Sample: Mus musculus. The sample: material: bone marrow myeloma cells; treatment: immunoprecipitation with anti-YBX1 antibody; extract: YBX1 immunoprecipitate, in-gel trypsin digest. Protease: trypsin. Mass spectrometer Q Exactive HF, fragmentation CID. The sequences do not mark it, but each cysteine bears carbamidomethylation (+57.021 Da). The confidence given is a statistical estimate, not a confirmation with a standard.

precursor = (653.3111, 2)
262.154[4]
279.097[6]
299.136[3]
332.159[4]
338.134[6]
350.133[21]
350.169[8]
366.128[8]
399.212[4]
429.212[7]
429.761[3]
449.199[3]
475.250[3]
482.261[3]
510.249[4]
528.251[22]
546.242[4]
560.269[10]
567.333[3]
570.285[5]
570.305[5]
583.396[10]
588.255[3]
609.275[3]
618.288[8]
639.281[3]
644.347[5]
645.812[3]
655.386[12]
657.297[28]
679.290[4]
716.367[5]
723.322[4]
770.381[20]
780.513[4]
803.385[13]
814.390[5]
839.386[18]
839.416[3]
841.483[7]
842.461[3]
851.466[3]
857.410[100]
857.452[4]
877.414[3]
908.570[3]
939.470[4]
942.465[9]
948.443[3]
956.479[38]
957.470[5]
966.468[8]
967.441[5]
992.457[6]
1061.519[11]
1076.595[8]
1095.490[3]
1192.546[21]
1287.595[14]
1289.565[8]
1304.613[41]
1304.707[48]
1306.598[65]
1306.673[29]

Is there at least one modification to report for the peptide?
Modifications to report: none.

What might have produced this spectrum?
ADYVSLEEHSR 99%

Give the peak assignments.
262.15 y2, 399.21 y3, 528.25 y4, 657.30 y5, 770.38 y6, 857.41 y7, 429.21 y7++, 956.48 y8, 560.27 y9++, 350.13 b3, 449.20 b4, 510.25 y4-H2O, 639.28 y5-H2O, 839.39 y7-H2O, 939.47 y8-NH3, 609.28 y10-NH3++, 332.16 int. YVS-H2O, 350.17 int. YVS

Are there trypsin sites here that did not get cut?
Missed sites: 0.

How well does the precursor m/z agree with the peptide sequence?
The mass error is +6.1 ppm, as the calculated m/z is 653.3071.

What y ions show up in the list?
y2, y3, y4, y5, y6, y7, y8 and y9.

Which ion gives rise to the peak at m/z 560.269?
m/z 560.269 is assigned as y9++, that is, the last 9 residues (YVSLEEHSR), charge 2+.